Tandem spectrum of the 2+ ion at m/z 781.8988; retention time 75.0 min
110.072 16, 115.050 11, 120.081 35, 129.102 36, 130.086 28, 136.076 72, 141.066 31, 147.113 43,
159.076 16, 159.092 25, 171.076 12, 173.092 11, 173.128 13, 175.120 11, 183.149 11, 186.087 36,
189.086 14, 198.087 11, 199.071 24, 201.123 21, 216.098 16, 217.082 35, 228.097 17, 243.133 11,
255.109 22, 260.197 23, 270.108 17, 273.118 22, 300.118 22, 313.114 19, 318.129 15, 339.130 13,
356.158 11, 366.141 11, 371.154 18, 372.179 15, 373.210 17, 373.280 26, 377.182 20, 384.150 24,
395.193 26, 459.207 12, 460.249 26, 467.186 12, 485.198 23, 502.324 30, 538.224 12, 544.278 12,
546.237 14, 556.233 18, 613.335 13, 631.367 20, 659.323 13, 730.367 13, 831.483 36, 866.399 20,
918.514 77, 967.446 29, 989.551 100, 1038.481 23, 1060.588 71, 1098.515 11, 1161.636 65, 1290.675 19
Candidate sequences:
1) GGASETAASSLEELLK: 0.99
Modified residues: none
Molecular formula: C65H111N17O27
Error: -0.3 ppm
Share of listed intensity explained: 65%
Protein: Signal recognition particle subunit SRP72 (Srp72, Q5BHY9)
Residues the ladder does not order: S10-L11
Marked peaks:
989.551,y9
918.514,y8
1060.588,y10
1161.636,y11
147.113,y1
129.102,y1-H2O
831.483,y7
186.087,b3
217.082,int(SE)
141.066,int(AS-H2O)
502.324,y4
130.086,y1-NH3
373.280,y3
384.150,b5-H2O
199.071,int(SE-H2O)
260.197,y2
485.198,b6-H2O
273.118,b4
300.118,int(SET-H2O)
255.109,b4-H2O
201.123,int(SL)
631.367,y5
1290.675,y12
556.233,b7-H2O
159.076,int(AS)
216.098,int(GAS)
318.129,int(SET)
372.179,int(LEE)
189.086,int(SE-CO)
173.128,int(SL-CO)
459.207,int(SLEE)
243.133,int(LE)
198.087,int(GAS-H2O)
115.050,b2
173.092,int(TA)

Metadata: Species sampled: Drosophila melanogaster. The peptides come from proteins digested with trypsin. Setup: Q Exactive, HCD.